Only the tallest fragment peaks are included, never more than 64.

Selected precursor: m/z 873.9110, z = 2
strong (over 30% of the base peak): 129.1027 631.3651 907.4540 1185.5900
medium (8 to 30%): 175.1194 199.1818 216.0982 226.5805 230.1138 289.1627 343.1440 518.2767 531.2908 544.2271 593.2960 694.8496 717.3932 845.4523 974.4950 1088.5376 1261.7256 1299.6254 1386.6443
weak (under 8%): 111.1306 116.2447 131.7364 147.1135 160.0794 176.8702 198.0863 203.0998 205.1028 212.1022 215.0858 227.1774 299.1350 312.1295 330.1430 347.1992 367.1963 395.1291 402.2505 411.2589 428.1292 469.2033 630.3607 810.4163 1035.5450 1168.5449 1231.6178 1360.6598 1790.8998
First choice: MTQSNPNEQSVELNR
Conf.: high, 99%
Chemical formula: C69H115N23O28S
Calculated mass: 1745.8003 Da
Mass error: +4.1 ppm
Share of listed intensity explained: 45%
Bonds covered: 11 of 14
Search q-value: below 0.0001
Protein's organism: Arabidopsis thaliana
Precursor neutral mass: 1745.807 Da
Order not fixed by the main ion series: M1-S4
Labelled peaks:
175.1194	y1
289.1627	y2
402.2505	y3
531.2908	y4
630.3607	y5
717.3932	y6
845.4523	y7
974.4950	y8
1088.5376	y9
1185.5900	y10
593.2960	y10(2+)
1299.6254	y11
215.0858	b2-18
343.1440	b3-18
205.1028	a2
198.0863	int(QS-18)
212.1022	int(NP)
216.0982	int(QS)
230.1138	int(TQ)
299.1350	int(SNP)
312.1295	int(QSN-18)
330.1430	int(QSN)
469.2033	int(PNEQ)

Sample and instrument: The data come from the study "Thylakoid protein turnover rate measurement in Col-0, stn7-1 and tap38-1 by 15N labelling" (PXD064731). The sample was taken from Arabidopsis thaliana. Digest: trypsin. The instrument was Orbitrap Exploris 240, and the fragmentation method was HCD.